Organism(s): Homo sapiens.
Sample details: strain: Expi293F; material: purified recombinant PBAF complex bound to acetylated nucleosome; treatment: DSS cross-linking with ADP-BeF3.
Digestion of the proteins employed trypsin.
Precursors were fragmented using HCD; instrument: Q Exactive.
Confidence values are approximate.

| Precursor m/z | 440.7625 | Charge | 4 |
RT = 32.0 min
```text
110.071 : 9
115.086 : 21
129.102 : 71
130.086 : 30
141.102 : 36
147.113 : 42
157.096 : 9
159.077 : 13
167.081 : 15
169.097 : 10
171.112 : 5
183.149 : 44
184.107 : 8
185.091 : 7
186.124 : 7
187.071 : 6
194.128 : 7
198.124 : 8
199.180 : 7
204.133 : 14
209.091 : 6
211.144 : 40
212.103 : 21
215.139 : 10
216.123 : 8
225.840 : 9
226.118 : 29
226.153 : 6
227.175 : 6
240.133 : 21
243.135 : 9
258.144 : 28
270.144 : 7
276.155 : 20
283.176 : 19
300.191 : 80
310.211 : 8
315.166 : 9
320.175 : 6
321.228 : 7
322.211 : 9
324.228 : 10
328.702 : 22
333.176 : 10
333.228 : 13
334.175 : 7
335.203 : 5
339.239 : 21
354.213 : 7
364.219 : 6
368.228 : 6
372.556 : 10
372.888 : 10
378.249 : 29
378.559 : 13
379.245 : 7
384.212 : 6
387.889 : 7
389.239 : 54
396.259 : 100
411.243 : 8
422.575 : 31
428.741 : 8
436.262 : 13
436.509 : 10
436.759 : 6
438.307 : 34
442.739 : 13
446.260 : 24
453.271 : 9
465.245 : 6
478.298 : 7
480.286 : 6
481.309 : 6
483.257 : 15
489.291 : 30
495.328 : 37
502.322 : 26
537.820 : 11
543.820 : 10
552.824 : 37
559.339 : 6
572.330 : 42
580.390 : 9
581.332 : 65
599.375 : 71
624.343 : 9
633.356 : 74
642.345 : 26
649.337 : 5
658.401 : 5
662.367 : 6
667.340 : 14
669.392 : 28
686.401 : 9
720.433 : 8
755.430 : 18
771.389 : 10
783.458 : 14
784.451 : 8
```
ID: K(+57.02)PIVPQKEPSPLLEK
P(correct): 55%
Competing matches: (+57.02)-KPIVPQKEPSPLLEK (confidence 35%)
Same sequence; the site is what is uncertain.
Protein match: Protein polybromo-1 (PBRM1, Q86U86)
Measured neutral mass: 1759.021 Da
Peaks accounted for for the leading candidate:
y1 +K: 147.113
y2 +E: 276.155
y3 +L: 389.239
y4 +L: 502.322
y5 +P: 599.375
y5^2+: 300.191
y6 +S: 686.401
y7 +P: 783.458
y11^2+: 633.356
y11^3+: 422.575
b2 +K(+57.02)P: 283.176
b3 +I: 396.259
b4 +V: 495.328
b6 +PQ: 720.433
b8^2+ +KE: 489.291
b9^2+ +P: 537.820
b10^2+ +S: 581.332
b10^3+: 387.889
y1-18: 129.102
y1-17: 130.086
y2-18: 258.144
b3-18: 378.249
b4-17: 478.298
b8-18^2+: 480.286
b10-18^2+: 572.330
precursor-18^4+: 436.262
precursor-17^4+: 436.509
internal PS-28: 157.096
internal PS-18: 167.081
internal PI-28: 183.149
internal PS: 185.091
internal PQ-28: 198.124
internal LL-28: 199.180
internal PI: 211.144
internal LE-28: 215.139
internal PQ: 226.118
internal LL: 227.175
internal LE: 243.135
internal PIV: 310.211
internal PLL: 324.228
internal PQK: 354.213
internal PLLE: 453.271
internal PQKE: 483.257
internal PQKEPS: 667.340
precursor-17^4+ 13C: 436.759